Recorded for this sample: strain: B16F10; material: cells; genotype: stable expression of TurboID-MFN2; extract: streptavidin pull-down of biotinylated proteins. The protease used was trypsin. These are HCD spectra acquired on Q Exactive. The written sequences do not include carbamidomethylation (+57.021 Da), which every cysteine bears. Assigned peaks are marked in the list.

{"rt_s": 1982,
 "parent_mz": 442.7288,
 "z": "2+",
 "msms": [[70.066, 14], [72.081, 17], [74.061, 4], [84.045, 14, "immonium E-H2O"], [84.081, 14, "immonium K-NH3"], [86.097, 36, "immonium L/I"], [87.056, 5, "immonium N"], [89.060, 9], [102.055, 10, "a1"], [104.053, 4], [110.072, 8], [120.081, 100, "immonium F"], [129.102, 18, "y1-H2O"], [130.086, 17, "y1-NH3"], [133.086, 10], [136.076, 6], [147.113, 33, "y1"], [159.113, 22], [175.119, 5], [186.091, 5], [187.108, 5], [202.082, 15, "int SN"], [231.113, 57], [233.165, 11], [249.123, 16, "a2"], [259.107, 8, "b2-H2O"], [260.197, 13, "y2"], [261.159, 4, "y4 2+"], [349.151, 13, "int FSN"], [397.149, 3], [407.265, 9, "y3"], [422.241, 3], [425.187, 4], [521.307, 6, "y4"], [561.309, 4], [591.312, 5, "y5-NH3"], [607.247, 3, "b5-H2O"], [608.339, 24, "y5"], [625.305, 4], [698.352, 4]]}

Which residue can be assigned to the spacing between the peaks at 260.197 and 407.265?
The two peaks differ by 147.068; this matches phenylalanine (F), residue mass 147.068.

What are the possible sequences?
#1 EFSNFLK (confidence 99%)

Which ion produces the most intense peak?
Ion immonium F is the peak at m/z 120.081: the immonium ion of phenylalanine.